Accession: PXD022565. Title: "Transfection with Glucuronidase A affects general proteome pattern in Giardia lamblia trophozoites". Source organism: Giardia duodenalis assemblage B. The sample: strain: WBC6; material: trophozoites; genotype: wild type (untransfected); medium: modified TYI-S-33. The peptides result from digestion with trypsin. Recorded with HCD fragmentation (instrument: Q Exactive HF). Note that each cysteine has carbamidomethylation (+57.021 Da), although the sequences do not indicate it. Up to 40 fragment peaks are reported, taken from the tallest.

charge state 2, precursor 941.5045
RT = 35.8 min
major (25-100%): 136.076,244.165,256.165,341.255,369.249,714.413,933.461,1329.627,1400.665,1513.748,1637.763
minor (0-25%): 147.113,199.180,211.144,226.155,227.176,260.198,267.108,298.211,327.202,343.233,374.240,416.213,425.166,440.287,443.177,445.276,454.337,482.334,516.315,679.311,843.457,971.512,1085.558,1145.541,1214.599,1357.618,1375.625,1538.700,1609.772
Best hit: AAIILADENQEPTAANLK
Conf.: 99%
Chemical formula: C81H136N22O29
Intensity explained: 64%
Bond coverage: 14 of 17
Source protein: LSU ribosomal protein L12AE/P1B (QR46_0344, A0A132NZY7)
Residues: 11-28
Species: Giardia duodenalis
Order not fixed by the main ion series: A1-I3, P12-T13
Explained peaks:
y1 147.113
y2 260.198
y3 374.240
y4 445.276
y5 516.315
y7 714.413
y8 843.457
y9 971.512
y10 1085.558
y11 1214.599
y12 1329.627
y13 1400.665
y14 1513.748
b3 256.165
b4 369.249
b5 482.334
a4 341.255
a5 454.337
int. II-CO 199.180
int. II 227.176
int. AII 298.211